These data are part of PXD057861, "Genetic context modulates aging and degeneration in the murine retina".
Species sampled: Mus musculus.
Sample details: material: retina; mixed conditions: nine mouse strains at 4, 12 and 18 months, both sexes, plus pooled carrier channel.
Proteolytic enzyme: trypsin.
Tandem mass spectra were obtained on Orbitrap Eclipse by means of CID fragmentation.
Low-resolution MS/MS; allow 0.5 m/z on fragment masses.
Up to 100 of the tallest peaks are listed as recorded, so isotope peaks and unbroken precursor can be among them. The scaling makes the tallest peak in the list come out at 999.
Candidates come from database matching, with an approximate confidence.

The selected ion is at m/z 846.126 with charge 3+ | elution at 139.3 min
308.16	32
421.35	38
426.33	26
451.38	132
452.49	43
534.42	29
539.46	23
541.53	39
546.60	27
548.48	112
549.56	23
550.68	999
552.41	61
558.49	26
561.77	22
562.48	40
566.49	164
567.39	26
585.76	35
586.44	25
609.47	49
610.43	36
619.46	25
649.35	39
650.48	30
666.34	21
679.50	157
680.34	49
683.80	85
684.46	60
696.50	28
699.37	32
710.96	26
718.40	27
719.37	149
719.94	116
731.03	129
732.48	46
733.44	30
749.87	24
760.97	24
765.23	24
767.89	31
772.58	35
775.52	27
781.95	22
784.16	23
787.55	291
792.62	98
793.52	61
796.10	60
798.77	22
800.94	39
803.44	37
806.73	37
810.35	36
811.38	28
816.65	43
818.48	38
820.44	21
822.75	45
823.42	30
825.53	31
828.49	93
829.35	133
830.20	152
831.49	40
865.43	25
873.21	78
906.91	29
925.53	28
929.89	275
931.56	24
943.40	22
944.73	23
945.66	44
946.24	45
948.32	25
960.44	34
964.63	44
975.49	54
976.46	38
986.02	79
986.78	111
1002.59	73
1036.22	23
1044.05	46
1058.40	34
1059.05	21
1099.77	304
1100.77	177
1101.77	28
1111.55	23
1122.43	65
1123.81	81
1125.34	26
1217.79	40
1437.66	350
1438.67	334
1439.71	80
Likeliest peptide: [TMTpro]-LC[Carbamidomethyl]SYFFDEAPPILLDK[TMTpro]
Certainty: 0.99
Not ruled out: none
PTMs: a TMTpro tag on the N-terminus, carbamidomethylation on C2 and a TMTpro tag on K16
Cleavages seen: 8 of 15
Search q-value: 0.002
Peptide ends: one end was not made by the enzyme
Ion assignments:
451.38: y1
566.49: y2
679.50: y3
792.62: y4
1099.77: y7
550.68: y7++
828.49: b4
975.49: b5
683.80: b8++
1437.66: b9
719.37: b9++
929.89: b13++
548.48: y2-H2O
775.52: y4-NH3
452.49: y1 iso1
549.56: y2-H2O iso1
567.39: y2 iso1
680.34: y3 iso1
793.52: y4 iso1
976.46: b5 iso1
1100.77: y7 iso1
1438.67: b9 iso1